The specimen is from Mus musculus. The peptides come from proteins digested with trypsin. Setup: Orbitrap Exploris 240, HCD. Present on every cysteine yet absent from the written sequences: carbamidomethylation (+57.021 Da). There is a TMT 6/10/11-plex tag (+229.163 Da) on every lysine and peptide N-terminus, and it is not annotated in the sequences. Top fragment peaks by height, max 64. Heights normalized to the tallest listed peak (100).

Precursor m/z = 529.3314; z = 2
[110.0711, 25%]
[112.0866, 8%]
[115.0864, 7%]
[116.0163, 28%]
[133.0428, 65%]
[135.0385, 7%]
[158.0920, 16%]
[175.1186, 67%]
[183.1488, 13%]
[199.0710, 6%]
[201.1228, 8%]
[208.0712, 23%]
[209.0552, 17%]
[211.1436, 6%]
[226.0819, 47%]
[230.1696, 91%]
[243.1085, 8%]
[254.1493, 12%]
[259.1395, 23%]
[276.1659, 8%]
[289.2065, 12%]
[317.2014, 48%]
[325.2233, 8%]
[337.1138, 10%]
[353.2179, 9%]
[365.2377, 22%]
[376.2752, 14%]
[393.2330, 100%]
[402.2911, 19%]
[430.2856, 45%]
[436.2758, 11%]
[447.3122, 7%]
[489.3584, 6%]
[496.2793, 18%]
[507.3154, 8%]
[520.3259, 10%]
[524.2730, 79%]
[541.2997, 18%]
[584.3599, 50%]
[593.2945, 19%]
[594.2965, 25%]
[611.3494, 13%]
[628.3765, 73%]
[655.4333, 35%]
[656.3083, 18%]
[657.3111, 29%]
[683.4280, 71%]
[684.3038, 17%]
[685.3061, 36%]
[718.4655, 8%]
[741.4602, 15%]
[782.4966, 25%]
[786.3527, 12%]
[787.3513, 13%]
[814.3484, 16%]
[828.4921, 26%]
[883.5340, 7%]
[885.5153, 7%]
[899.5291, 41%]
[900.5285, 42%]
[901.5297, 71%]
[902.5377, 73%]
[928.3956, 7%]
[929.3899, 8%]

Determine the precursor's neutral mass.
The value is 1056.648 Da, the product of (m/z − 1.00728) and 2.

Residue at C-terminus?
Arginine, R.

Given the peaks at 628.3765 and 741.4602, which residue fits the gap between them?
The difference is 113.0837, which corresponds to leucine or isoleucine (L/I), residue mass 113.0841.

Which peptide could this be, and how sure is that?
SLPGVVTR, almost certain

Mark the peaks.
112.09  Imm-R-NH3
158.09  y1-NH3
175.12  y1
230.17  whole tag
254.15  internal-PGV
259.14  y2-NH3
276.17  y2
289.21  a1
317.20  b1
353.22  internal-PGVV
402.29  a2
430.29  b2
520.33  precursor-H2O(2+)
584.36  b4
611.35  y6-NH3
628.38  y6
655.43  a5
683.43  b5
741.46  y7
782.50  b6

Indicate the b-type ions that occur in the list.
b1, b2, b4, b5 and b6.

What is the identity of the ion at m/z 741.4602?
The signal at m/z 741.4602 corresponds to y7, namely the last 7 residues (LPGVVTR), charge 1+.